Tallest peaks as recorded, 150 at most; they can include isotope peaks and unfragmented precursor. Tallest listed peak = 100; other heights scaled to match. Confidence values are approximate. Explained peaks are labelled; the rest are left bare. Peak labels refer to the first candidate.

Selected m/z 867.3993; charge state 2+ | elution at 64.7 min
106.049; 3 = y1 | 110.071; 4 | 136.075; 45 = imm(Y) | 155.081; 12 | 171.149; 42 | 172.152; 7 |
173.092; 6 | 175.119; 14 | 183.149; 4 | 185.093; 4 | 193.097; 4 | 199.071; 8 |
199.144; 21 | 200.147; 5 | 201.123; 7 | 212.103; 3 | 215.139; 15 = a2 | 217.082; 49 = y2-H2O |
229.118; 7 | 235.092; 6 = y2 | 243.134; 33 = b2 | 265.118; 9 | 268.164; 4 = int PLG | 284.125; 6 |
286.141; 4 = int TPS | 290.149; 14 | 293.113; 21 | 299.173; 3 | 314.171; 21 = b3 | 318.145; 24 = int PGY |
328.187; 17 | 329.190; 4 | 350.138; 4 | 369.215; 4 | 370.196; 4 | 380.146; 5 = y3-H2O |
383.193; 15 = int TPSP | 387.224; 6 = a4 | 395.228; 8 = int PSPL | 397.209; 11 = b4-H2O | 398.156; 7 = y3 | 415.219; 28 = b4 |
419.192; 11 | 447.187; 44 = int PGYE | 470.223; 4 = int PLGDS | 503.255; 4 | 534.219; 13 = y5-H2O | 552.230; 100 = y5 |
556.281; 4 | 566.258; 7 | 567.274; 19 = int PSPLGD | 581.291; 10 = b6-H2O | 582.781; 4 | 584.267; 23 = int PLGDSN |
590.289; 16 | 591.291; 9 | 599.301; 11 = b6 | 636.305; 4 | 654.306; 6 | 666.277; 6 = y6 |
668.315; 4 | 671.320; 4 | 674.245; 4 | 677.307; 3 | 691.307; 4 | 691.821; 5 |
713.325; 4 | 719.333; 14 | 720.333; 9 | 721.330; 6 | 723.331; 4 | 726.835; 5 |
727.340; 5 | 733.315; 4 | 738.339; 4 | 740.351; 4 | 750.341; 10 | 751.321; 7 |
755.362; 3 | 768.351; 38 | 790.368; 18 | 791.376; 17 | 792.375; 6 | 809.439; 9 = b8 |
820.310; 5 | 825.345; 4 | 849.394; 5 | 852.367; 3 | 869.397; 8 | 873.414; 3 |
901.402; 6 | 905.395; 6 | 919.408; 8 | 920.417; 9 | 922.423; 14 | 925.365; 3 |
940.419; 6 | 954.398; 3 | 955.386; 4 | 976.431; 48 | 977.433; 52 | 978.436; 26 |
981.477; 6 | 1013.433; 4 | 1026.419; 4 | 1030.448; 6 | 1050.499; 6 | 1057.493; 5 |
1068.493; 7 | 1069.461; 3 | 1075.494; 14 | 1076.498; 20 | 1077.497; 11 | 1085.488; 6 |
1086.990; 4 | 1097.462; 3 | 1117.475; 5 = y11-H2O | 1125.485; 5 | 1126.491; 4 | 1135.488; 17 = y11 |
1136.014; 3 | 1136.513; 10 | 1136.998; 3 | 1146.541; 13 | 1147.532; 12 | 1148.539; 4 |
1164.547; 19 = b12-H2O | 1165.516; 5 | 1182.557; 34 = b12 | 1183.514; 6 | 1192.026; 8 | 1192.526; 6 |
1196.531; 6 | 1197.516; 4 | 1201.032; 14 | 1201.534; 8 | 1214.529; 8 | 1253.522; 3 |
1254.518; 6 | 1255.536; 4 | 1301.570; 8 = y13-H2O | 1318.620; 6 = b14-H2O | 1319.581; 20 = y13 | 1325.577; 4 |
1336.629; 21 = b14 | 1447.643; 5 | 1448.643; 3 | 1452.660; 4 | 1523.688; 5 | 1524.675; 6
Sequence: IEATPSPLGDSNPGYES (prob. 99%)
Chemical formula: C74H112N18O30 | Calculated mass: 1732.7792 Da | Bonds covered: 10 of 16 | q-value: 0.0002 | Protein match: Plastid-lipid-associated protein 13 (KIW84_062793, A0A9D4W5Y0) | Protein positions: 283-299 | Neutral mass: 1732.784 Da

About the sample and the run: In terms of species, the sample is from Lathyrus oleraceus. Sample details: material: chloroplast membrane fraction; extract: sucrose gradient membrane fraction, in-gel tryptic digest. The digesting enzyme was trypsin. MS/MS acquired on Orbitrap Eclipse.